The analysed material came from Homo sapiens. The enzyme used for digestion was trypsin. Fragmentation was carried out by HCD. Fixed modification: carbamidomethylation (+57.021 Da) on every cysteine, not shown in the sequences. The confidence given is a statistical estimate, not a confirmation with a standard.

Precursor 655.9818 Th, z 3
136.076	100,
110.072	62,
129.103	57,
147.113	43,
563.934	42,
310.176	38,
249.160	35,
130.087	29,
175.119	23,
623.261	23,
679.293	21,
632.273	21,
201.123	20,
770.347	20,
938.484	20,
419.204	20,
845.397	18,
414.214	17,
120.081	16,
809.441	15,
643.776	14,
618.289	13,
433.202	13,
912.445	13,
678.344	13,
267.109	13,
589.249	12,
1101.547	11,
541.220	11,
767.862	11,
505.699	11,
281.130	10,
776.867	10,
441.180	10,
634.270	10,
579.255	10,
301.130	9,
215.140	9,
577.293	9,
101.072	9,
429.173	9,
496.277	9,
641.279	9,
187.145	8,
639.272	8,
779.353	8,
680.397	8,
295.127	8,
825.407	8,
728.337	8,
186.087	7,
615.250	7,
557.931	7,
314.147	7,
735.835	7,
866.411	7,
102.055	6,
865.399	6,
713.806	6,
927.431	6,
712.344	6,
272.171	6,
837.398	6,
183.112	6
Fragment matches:
147.11,y1
310.18,y2
496.28,y4
680.40,y6
809.44,y7
938.48,y8
1101.55,y9
712.34,y12++
776.87,y13++
845.40,y14++
563.93,y14+++
618.29,y15+++
414.21,b3
728.34,b6
865.40,b7
433.20,b7++
579.26,b9++
643.78,b10++
679.29,b11++
735.84,b12++
779.35,b13++
129.10,y1-H2O
130.09,y1-NH3
767.86,y13-H2O++
770.35,b13-H2O++
249.16,a2
837.40,a7
183.11,LS-H2O internal
186.09,QG internal
201.12,LS internal
267.11,HE internal
301.13,YH internal
101.07,imm(Q)
102.06,imm(E)
110.07,imm(H)
136.08,imm(Y)
Suggested sequence: LYHEQGHYEEALSVYK
How sure: 99%
PTMs: none
Molecular formula: C90H128N22O28
Monoisotopic mass: 1964.9268 Da
Error: -1.7 ppm
Bonds covered: 14 of 15
Protein match: Protein O-mannosyl-transferase TMTC2 (TMTC2, Q8N394)
Position in protein: 615-630
Neutral mass: 1964.924 Da
Order not shown by the fragments: Q5-G6